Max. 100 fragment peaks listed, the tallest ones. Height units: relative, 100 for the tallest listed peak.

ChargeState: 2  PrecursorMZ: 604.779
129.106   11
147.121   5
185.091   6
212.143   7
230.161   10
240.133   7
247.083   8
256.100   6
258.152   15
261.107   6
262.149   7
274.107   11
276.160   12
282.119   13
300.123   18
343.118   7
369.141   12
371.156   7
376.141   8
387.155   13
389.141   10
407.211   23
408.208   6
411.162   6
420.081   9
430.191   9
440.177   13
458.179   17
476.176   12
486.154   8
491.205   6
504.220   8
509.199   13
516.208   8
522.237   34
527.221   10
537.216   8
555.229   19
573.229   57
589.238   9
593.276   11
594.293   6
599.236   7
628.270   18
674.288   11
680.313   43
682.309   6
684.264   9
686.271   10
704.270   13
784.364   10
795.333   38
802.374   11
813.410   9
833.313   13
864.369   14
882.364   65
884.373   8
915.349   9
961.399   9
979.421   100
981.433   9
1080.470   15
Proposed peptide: KTPSDSADMEK
Chance of being right: 99%
Alternatives: n/a
Theoretical neutral mass: 1207.5391 Da
Cleavages seen: 9 of 10
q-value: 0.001
From protein: Bifunctional purine biosynthesis protein ATIC (ATIC, A0A671X2J0)
Location: 89-99
Species: Sparus aurata
Neutral mass: 1207.543 Da
Order not fixed by the main ion series: E10-K11
What each peak is: {"129.106": "y1-H2O", "212.143": "b2-H2O", "230.161": "b2", "247.083": "DM internal", "256.100": "DSA-H2O internal", "258.152": "y2-H2O", "274.107": "DSA internal", "276.160": "y2", "300.123": "PSD internal", "387.155": "PSDS internal", "389.141": "DSAD internal", "407.211": "y3", "408.208": "y3 13C", "504.220": "y4-H2O", "522.237": "y4", "573.229": "PSDSAD internal", "593.276": "y5", "680.313": "y6", "784.364": "b8-H2O", "795.333": "y7", "802.374": "b8", "864.369": "y8-H2O", "882.364": "y8", "961.399": "y9-H2O", "979.421": "y9", "1080.470": "y10"}

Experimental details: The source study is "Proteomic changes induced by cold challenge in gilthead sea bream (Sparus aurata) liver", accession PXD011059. Sample organism: Sparus aurata. The sample: material: liver (pool of three fish); time: t2 (end of 4-week cold maintenance at 11 °C); medium: experimental feed formulation; setting: recirculating aquaculture system tanks; extract: urea/thiourea/CHAPS protein extract, filter-aided tryptic digest. Digestion: trypsin. Spectra were acquired on Q-Tof Ultima.